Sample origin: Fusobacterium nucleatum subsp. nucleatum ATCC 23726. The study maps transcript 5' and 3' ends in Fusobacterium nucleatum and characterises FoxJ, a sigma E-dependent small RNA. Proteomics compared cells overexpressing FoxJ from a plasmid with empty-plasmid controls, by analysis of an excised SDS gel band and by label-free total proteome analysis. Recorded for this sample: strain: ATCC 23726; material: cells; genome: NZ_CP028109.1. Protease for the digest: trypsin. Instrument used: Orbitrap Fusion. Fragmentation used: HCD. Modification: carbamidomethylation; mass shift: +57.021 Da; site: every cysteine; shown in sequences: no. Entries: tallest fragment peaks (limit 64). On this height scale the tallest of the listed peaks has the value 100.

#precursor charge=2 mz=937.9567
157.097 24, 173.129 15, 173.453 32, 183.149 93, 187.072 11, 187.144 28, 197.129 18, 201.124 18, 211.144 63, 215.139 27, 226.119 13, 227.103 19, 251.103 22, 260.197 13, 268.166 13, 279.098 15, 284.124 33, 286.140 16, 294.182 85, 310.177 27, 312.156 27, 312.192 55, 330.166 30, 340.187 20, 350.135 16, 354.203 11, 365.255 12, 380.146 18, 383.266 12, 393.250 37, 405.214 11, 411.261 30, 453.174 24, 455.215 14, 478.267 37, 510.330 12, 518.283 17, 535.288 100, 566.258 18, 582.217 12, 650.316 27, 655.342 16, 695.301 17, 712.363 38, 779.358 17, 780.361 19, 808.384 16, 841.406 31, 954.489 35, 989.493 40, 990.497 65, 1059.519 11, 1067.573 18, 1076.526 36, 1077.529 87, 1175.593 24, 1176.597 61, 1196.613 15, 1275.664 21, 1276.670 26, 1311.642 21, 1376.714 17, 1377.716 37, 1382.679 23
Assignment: ITDYADELLEGHEEIK
Confidence: high
Close rivals: none found
Formula: C82H127N19O31
Mass error: +2.3 ppm
Matched intensity: 20%
Cleavages seen: 12 of 15
Protein's organism: Fusobacterium nucleatum
Measured neutral mass: 1873.899 Da
Order taken from the database: I1-T2, I15-K16
Peak identities: 187.144: a2, 197.129: b2-H2O, 215.139: b2, 260.197: y2, 312.156: b3-H2O, 330.166: b3, 518.283: y4, 655.342: y5, 712.363: y6, 841.406: y7, 954.489: y8, 1067.573: y9, 1196.613: y10, 1311.642: y11, 1382.679: y12